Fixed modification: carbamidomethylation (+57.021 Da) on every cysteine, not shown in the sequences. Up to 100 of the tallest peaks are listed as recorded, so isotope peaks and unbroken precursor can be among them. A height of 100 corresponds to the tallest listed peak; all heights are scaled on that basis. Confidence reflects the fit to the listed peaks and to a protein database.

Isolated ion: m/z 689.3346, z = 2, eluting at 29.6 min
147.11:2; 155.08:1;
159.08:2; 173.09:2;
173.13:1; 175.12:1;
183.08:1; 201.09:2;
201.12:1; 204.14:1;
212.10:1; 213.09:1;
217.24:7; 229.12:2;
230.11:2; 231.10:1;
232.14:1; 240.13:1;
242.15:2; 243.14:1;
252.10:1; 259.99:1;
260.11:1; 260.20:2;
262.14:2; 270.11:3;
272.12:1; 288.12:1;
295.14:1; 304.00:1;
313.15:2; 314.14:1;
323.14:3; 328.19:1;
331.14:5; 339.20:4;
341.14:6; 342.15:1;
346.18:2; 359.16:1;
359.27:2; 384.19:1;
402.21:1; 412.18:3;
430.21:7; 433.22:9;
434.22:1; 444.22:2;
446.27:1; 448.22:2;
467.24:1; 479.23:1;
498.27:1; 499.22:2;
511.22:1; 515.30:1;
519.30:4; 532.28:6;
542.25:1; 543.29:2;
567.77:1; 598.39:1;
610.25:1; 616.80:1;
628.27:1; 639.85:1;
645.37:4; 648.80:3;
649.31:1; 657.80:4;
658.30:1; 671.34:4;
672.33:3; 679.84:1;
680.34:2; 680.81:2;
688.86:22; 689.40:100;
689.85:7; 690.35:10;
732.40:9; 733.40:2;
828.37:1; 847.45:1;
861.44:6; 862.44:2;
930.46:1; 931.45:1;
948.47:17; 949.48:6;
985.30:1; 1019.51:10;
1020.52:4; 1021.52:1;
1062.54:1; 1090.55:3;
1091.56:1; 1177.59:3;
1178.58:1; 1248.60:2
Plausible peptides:
1. EASAASESLVSNGR, 99%
Share of listed intensity explained: 34%; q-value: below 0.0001; From protein: Basement membrane-specific heparan sulfate proteoglycan core protein (LAMA1, F1MEG3); Residues: 1933-1946
Peak labels:
159.08 internal-AS
173.09 a2
173.13 internal-SL-CO
175.12 y1
183.08 b2-H2O
201.09 b2
201.12 internal-SL
212.10 internal-ASA-H2O
230.11 internal-ASA
232.14 y2
270.11 b3-H2O
288.12 b3
341.14 b4-H2O
342.15 b4-H2O M+1
346.18 y3
359.16 b4
412.18 b5-H2O
433.22 y4
434.22 y4 M+1
499.22 b6-H2O
532.28 y5
645.37 y6
680.81 parent-NH3++
732.40 y7
733.40 y7 M+1
828.37 b9-H2O
861.44 y8
862.44 y8 M+1
930.46 y9-H2O
931.45 y9-NH3
948.47 y9
949.48 y9 M+1
1019.51 y10
1020.52 y10 M+1
1021.52 y10 M+2
1090.55 y11
1091.56 y11 M+1
1177.59 y12
1248.60 y13

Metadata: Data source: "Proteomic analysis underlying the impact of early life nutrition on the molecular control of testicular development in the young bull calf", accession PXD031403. The origin of the sample is Bos taurus. Experimental condition: material: testes parenchyma. enzyme=trypsin. Note that the data were acquired on Q Exactive with HCD fragmentation.